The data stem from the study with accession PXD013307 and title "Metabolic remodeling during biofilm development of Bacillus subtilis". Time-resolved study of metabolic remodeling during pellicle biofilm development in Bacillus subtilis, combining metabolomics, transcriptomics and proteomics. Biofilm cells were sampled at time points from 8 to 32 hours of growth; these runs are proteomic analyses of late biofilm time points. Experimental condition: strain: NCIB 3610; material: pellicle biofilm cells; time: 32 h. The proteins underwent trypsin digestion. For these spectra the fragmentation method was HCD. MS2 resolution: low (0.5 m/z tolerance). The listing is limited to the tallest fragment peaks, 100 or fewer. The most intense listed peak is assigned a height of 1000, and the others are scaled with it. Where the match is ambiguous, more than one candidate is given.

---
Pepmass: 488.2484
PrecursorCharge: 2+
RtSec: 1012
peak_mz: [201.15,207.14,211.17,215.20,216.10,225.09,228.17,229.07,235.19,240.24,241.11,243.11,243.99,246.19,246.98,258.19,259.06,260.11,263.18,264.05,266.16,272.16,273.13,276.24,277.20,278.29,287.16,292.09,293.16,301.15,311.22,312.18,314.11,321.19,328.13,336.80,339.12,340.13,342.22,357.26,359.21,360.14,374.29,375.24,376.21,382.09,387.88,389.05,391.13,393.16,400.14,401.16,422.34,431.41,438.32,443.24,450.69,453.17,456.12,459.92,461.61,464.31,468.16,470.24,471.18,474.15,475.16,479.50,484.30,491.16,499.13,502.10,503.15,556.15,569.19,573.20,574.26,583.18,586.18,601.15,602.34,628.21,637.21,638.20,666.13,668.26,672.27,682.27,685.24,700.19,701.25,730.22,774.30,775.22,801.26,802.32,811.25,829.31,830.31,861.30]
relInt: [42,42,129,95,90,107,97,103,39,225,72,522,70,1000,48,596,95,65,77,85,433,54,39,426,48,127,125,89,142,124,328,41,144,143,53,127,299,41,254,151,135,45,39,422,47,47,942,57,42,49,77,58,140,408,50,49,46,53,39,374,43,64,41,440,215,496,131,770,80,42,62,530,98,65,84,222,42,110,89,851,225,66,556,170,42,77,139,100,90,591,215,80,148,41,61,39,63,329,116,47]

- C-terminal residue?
  Lysine (K).

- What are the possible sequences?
  GGSHYVVEK, probability 0.99

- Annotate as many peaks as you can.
  * 276.24 = y2
* 375.24 = y3
* 474.15 = y4
* 637.21 = y5
* 774.30 = y6
* 387.88 = y6²⁺
* 861.30 = y7
* 431.41 = y7²⁺
* 459.92 = y8²⁺
* 339.12 = b4
* 502.10 = b5
* 601.15 = b6
* 700.19 = b7
* 829.31 = b8
* 456.12 = y4-H2O
* 583.18 = b6-H2O
* 682.27 = b7-H2O
* 811.25 = b8-H2O
* 479.50 = parent-H2O²⁺
* 376.21 = y3 isotope
* 475.16 = y4 isotope
* 503.15 = b5 isotope
* 602.34 = b6 isotope
* 638.20 = y5 isotope
* 701.25 = b7 isotope
* 775.22 = y6 isotope
* 830.31 = b8 isotope

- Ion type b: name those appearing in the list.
  b4, b5, b6, b7 and b8.

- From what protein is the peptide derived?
  Penicillin-binding protein 3 (pbpC, P42971), residues 652 to 660.

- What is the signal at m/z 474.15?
  The ion y4 gives the peak at m/z 474.15; it corresponds to the last 4 residues (VVEK), charge 1+.

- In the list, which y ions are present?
  y2, y3, y4, y5, y6, y7 and y8.